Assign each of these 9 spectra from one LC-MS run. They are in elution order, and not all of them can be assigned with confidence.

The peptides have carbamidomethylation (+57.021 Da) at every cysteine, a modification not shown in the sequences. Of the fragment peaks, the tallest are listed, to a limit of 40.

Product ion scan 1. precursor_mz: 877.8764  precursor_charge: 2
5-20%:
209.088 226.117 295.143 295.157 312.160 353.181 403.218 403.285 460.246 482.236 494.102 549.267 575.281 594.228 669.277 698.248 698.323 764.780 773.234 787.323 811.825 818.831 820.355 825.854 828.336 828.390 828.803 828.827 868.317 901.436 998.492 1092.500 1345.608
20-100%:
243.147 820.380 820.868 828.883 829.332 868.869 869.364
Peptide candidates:
* NKS(ph)PSAMQQQDGLDR	almost certain, 98%
Precursor error: -4.1 ppm; Bonds covered: 6 of 14
Peak identities:
m/z 828.883: prec-H3PO4++
m/z 869.364: prec-NH3++
m/z 820.868: y14++
m/z 868.869: prec-H2O++
m/z 243.147: b2
m/z 698.323: b7-H3PO4
m/z 226.117: b2-NH3
m/z 1345.608: y12
m/z 575.281: y5
m/z 460.246: y4
m/z 594.228: b5

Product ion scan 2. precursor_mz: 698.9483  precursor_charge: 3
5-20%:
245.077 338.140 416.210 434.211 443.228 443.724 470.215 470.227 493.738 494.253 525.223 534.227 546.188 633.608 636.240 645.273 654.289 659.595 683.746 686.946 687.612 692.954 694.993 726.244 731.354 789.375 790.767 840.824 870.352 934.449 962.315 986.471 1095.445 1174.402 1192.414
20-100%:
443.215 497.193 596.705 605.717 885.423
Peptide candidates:
* EPEERS(ph)GDETPGSEVPGDK	highly likely, 90%
Precursor error: -9.3 ppm; Bonds covered: 5 of 18
Peak identities:
m/z 885.423: y9
m/z 443.215: y9++
m/z 605.717: b10++
m/z 596.705: b10-H2O++
m/z 1192.414: b10-H2O
m/z 416.210: y4
m/z 546.188: b9-H2O++
m/z 493.738: y10++
m/z 731.354: y7
m/z 962.315: b8-H2O
m/z 870.352: y16++
m/z 986.471: y10
m/z 434.211: y9-H2O++

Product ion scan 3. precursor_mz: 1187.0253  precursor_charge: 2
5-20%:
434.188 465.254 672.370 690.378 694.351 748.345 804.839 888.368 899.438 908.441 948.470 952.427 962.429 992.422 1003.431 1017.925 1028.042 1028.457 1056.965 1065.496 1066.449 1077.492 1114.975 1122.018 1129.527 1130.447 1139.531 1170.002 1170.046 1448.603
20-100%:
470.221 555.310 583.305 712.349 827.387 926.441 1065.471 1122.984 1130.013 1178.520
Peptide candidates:
* DKPEIEDVGS(-h2o)DEEEEKKDGDK	more likely than not, 65%
* DKPEIEDVGSD(-h2o)EEEEKKDGDK	less likely, 15%
* DKPEIEDVGSDE(-h2o)EEEKKDGDK	less likely, 10%
* anything else	less likely, 10%
Peak identities (first sequence):
m/z 1065.471: y19++
m/z 1178.520: prec-NH3++
m/z 555.310: a5
m/z 712.349: b6
m/z 583.305: b5
m/z 470.221: b4
m/z 926.441: b8
m/z 827.387: b7
m/z 690.378: y6
m/z 952.427: y17++
m/z 1129.527: y20++
m/z 948.470: y8
m/z 908.441: b8-H2O
m/z 1056.965: y19-NH3++
m/z 694.351: b6-H2O
m/z 1077.492: y9
m/z 672.370: y6-H2O
m/z 434.188: y4

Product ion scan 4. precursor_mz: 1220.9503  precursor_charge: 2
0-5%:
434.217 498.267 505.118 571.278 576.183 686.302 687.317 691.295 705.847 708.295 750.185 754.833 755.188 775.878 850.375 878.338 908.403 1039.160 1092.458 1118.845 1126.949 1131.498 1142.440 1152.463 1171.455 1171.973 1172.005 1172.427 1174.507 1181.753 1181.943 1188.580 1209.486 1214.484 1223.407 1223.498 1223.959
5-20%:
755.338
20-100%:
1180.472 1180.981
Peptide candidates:
* LRGEDDYNMDENEAES(ph)ETDK via the M+1 peak	about even, 40%
* LRGEDDYNMDENEAESET(ph)DK via the M+1 peak	less likely, 10%
* anything else	about even, 50%
Peak identities (first sequence):
m/z 1171.455: prec-H3PO4++
m/z 686.302: b6
m/z 1209.486: b10
m/z 571.278: b5

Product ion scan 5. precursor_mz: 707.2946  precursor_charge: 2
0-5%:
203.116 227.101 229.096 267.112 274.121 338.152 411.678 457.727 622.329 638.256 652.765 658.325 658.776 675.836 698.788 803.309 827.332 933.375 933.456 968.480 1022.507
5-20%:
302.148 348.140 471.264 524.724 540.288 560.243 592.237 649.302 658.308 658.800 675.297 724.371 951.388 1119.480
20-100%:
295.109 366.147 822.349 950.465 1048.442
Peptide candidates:
* M(ox)FAPEPSS(ph)PGAAR	almost certain, 98%
Precursor error: -3.5 ppm; Bonds covered: 6 of 12
Peak identities:
m/z 1048.442: y10
m/z 366.147: b3
m/z 822.349: y8
m/z 950.465: y10-H3PO4
m/z 295.109: b2
m/z 471.264: y5
m/z 560.243: y11++
m/z 1119.480: y11
m/z 592.237: b5
m/z 951.388: y9
m/z 724.371: y8-H3PO4
m/z 524.724: y10++
m/z 675.297: prec-CH4SO++
m/z 302.148: b3-CH4SO
m/z 540.288: y6-H3PO4
m/z 658.308: prec-H3PO4++
m/z 348.140: b3-H2O
m/z 638.256: y6
m/z 227.101: PE internal
m/z 411.678: y8++
m/z 933.375: y9-H2O
m/z 267.112: a2
m/z 698.788: prec-NH3++
m/z 338.152: a3

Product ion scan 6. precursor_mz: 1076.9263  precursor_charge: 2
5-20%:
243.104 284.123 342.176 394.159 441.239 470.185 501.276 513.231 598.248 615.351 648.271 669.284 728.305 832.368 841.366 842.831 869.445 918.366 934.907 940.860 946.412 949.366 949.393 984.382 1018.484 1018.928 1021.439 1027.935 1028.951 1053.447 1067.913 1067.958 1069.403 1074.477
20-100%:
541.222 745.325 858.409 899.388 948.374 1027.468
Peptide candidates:
* ADAPDAGAQS(ph)DSELPSYHQN	highly likely, 95%
Precursor error: -0.1 ppm; Bonds covered: 9 of 19
Peak identities:
m/z 745.325: y6
m/z 948.374: y17++
m/z 858.409: y7
m/z 541.222: b6
m/z 899.388: y17-H3PO4++
m/z 1074.477: y9
m/z 1027.935: prec-H3PO4++
m/z 470.185: b5
m/z 648.271: y5
m/z 284.123: DAP internal
m/z 728.305: y6-NH3
m/z 513.231: a6
m/z 669.284: b8
m/z 598.248: b7
m/z 1067.913: prec-H2O++
m/z 934.907: y18-H3PO4++

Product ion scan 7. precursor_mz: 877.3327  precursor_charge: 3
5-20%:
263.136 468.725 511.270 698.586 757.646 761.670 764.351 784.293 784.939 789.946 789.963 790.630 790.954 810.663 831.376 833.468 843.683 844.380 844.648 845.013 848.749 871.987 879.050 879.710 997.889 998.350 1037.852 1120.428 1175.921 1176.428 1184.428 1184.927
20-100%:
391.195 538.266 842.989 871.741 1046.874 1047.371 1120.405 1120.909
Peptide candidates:
* VYQFPECDS(ph)DEDEDFKQQDR	highly likely, 85%
* anything else	less likely, 15%
Precursor error: -7.2 ppm; Bonds covered: 6 of 19
Peak identities:
m/z 1047.371: y16++ iso1
m/z 1046.874: y16++
m/z 1120.909: y17++ iso1
m/z 391.195: b3
m/z 538.266: b4
m/z 1120.405: y17++
m/z 1176.428: y18-NH3++ iso1
m/z 1184.927: y18++ iso1
m/z 997.889: y16-H3PO4++
m/z 1175.921: y18-NH3++
m/z 998.350: y15++
m/z 764.351: b6
m/z 263.136: b2
m/z 468.725: y7++
m/z 1037.852: y16-H2O++
m/z 1184.428: y18++

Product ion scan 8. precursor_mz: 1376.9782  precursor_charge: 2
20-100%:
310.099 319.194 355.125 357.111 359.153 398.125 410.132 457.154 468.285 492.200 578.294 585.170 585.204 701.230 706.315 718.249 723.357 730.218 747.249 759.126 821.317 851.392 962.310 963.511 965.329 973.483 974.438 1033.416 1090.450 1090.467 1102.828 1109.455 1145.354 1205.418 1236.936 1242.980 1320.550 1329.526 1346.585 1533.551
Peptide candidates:
* EDTEQDEDEEMDVGT(ph)DEEEETAK	highly likely, 90%
Precursor error: -6.2 ppm; Bonds covered: 5 of 22
Peak identities:
m/z 457.154: b4-H2O
m/z 1090.450: y10-H3PO4
m/z 1533.551: y13
m/z 962.310: b8
m/z 359.153: TEQ internal
m/z 319.194: y3
m/z 706.315: y6
m/z 1033.416: y9-H3PO4
m/z 718.249: b6
m/z 585.204: b5-H2O

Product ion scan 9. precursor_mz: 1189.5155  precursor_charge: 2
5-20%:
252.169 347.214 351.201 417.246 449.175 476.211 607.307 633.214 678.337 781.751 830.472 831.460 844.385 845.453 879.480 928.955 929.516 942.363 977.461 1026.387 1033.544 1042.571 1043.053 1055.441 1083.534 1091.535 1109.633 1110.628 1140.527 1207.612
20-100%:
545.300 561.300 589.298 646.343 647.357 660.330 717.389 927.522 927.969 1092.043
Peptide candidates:
* EPT(ph)PSIAS(ph)DIS(ph)LPIATQELR	about even, 50%
* EPTPS(ph)IAS(ph)DIS(ph)LPIATQELR	less likely, 35%
* anything else	less likely, 15%
Peak identities (first sequence):
m/z 927.522: y8
m/z 717.389: y6
m/z 545.300: y4
m/z 646.343: y5
m/z 830.472: y7
m/z 607.307: b6-H3PO4
m/z 1140.527: prec-H3PO4++
m/z 977.461: y17-NH3++
m/z 1207.612: y10
m/z 417.246: y3
m/z 678.337: b7-H3PO4
m/z 1109.633: y10-H3PO4

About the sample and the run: The specimen is from Homo sapiens. Protease for the digest: trypsin. What were the spectra measured on? autoflex.